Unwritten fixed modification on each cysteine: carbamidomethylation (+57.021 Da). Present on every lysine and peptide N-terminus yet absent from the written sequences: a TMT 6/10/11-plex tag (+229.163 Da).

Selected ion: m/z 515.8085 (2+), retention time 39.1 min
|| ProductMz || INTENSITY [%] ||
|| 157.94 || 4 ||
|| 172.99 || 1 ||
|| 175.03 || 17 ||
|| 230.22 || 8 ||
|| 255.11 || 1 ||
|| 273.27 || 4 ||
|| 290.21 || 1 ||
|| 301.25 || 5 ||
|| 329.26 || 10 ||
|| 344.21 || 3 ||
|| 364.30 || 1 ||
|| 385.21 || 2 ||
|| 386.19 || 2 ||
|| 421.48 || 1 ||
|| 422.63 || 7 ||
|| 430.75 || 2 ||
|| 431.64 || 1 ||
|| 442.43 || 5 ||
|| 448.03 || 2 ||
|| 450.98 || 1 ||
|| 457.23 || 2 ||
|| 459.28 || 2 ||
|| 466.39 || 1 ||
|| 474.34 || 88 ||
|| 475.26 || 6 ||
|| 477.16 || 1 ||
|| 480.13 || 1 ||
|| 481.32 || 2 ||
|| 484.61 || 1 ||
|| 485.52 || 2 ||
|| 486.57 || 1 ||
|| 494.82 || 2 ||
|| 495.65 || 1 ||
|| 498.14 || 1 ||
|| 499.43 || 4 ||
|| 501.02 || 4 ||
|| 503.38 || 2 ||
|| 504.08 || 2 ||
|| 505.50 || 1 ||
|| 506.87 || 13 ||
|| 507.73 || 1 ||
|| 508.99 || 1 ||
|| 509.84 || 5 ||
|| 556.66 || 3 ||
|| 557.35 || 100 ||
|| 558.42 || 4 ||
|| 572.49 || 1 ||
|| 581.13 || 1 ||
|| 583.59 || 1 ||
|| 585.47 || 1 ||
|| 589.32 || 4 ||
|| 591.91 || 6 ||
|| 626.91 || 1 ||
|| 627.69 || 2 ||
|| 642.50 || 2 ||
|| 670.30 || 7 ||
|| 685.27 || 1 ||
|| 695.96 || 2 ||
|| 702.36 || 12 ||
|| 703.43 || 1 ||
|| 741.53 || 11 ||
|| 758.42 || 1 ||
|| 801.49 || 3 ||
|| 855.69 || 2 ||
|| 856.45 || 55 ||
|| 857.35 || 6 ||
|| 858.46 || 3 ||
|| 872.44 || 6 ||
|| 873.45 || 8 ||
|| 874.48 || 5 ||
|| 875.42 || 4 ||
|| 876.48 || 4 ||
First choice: VLDLADR
Chance of being right: 99%
Could also be: none found
Modifications: only the fixed ones; Elemental formula: C42[13C]4H80N11[15N]O14; Error: +0.3 ppm; Intensity explained: 73%; Cleavages seen: 6 of 6; Order not shown by the fragments: none
Annotated peaks:
- y1, 175.03
- y4, 474.34
- y5, 589.32
- y6, 702.36
- b1, 329.26
- b2, 442.43
- b3, 557.35
- b4, 670.30
- b5, 741.53
- b6, 856.45
- y2-NH3, 273.27
- y3-NH3, 344.21
- a1, 301.25
- prec-H2O++, 506.87
- y4 isotope, 475.26
- b3 isotope, 558.42
- y6 isotope, 703.43
- b6 isotope, 857.35

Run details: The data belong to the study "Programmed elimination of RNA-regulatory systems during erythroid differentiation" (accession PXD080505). Species listed for the study: Homo sapiens and Mus musculus. Conditions of this sample: material: sorted blood reticulocytes; method: TMT multiplexed, SPS-MS3 with FAIMS; fraction: BPRP fraction 03. Proteolysis: trypsin. Method used for fragmentation: CID. MS2 resolution: low (0.5 m/z tolerance).